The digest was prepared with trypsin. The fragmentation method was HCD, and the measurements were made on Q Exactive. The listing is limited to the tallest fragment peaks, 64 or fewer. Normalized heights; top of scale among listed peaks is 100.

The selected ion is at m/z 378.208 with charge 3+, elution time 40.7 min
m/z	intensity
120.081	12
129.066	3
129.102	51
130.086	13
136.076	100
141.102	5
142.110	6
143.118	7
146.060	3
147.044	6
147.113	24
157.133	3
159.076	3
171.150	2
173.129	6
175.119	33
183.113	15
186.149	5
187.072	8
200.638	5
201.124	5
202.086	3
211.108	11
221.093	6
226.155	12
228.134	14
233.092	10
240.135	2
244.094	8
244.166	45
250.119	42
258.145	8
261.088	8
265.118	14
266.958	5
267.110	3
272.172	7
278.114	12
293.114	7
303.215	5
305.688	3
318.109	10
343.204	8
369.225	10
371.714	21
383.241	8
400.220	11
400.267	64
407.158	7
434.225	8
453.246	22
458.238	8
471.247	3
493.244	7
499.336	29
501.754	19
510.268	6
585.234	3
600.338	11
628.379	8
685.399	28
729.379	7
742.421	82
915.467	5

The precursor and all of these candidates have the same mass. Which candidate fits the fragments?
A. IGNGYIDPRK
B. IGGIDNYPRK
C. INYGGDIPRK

Option C, INYGGDIPRK.

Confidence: near certain, 99%
Identified fragments:
* 129.102 = y1-H2O
* 130.086 = y1-NH3
* 136.076 = imm. Y
* 147.113 = y1
* 200.638 = y3++
* 211.108 = b2-NH3
* 221.093 = int YG
* 228.134 = b2
* 250.119 = int NY-CO
* 278.114 = int NY
* 303.215 = y2
* 305.688 = y5-H2O++
* 343.204 = y6++
* 371.714 = y7++
* 383.241 = y3-NH3
* 400.267 = y3
* 453.246 = y8++
* 501.754 = y9-NH3++
* 510.268 = y9++
* 628.379 = y5
* 685.399 = y6
* 742.421 = y7